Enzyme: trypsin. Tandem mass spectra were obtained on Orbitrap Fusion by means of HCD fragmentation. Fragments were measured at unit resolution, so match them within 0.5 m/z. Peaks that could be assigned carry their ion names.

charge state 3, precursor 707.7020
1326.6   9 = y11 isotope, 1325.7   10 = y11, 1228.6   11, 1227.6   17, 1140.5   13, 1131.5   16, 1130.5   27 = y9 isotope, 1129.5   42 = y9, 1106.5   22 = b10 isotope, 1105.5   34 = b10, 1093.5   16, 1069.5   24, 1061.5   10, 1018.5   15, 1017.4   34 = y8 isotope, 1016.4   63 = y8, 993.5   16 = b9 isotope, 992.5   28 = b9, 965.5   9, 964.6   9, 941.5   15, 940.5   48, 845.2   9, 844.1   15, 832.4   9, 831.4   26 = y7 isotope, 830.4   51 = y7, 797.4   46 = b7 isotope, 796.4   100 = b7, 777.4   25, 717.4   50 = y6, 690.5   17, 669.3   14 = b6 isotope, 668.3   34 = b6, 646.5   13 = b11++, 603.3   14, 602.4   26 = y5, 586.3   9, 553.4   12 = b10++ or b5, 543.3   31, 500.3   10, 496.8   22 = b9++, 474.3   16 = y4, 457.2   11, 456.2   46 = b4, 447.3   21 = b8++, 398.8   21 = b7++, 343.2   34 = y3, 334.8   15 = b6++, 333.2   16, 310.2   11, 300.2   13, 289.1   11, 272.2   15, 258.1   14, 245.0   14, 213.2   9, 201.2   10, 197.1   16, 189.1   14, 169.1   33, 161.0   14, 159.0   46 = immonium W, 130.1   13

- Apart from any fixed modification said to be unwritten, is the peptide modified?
  No modification to report.

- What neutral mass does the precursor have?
  Result 2120.084 Da; calc: (m/z − 1.00728) × 3.

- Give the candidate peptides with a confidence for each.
  1. RIADPDQPVLWLDQMPAR | 99%